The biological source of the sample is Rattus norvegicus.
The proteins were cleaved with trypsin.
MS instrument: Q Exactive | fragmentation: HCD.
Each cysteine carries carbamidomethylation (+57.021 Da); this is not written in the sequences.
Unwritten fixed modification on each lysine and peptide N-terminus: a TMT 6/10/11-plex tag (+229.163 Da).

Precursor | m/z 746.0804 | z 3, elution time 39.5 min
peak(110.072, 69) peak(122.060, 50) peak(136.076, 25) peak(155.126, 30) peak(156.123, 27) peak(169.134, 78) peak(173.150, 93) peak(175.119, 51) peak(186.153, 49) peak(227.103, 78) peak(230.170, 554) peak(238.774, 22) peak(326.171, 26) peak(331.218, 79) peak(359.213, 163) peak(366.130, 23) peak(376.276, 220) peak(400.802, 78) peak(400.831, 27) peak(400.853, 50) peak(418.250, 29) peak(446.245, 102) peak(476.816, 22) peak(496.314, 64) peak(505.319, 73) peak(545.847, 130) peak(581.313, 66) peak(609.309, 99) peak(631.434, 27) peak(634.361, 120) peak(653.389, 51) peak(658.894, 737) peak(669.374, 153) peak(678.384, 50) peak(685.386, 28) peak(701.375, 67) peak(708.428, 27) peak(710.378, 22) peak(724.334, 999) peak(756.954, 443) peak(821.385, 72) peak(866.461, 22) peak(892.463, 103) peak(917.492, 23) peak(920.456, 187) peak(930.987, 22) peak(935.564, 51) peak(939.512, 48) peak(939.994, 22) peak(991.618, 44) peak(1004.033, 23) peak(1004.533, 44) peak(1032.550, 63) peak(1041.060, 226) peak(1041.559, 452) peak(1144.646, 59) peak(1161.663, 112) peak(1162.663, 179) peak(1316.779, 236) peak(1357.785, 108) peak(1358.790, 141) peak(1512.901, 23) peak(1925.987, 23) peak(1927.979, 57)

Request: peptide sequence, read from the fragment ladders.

The 3+ precursor at m/z 746.0804 corresponds to a neutral mass of 2235.219 Da.

y-ion series, C-terminus onward, starting at 19.018 (water plus a proton):
y1 376.276: +357.258 = K(+229.16)
y2 505.319: +129.043 = E
y3 634.361: +129.042 = E
y4 991.618: +357.257 = K(+229.16)
y? 1316.779: +325.161 = residues left unassigned
y? 1512.901: +196.122 = a gap that fits P + V (order open)
Beyond the last y ion, up to the whole peptide (MH+): 723.33 = residues left unassigned

b series (read from the N-terminus; start 1.007, a proton):
b1 359.213: +358.206 = E with the terminal +229.16
b2 446.245: +87.032 = S
b3 609.309: +163.064 = Y
b4 724.334: +115.025 = D
b5 821.385: +97.051 = P
b6 920.456: +99.071 = V

What the steps support is ESYDPV(325.161 Da)KEEK; they leave the rest open.

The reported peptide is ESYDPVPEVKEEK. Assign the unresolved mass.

Gap 325.161 -> PEV (325.164)
Whole peptide: calculated 2235.224 Da, measured 2235.219.

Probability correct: 0.99
Fragment ions: Y immonium 136.076 | int(PE) 227.103 | intact tag 230.170 | int(VPE) 326.171 | a1+ 331.218 | b1+ 359.213 | int(SYD) 366.130 | y1+ 376.276 | a2+ 418.250 | b2+ 446.245 | y4++ 496.314 | y2+ 505.319 | y5++ 545.847 | a3+ 581.313 | b3+ 609.309 | y3+ 634.361 | y7++ 658.894 | y8++ 708.428 | b4+ 724.334 | y9++ 756.954 | b5+ 821.385 | b11++ 866.461 | a6+ 892.463 | b6+ 920.456 | b12++ 930.987 | y12++ 939.512 | y4+ 991.618 | y7+ 1316.779 | y9+ 1512.901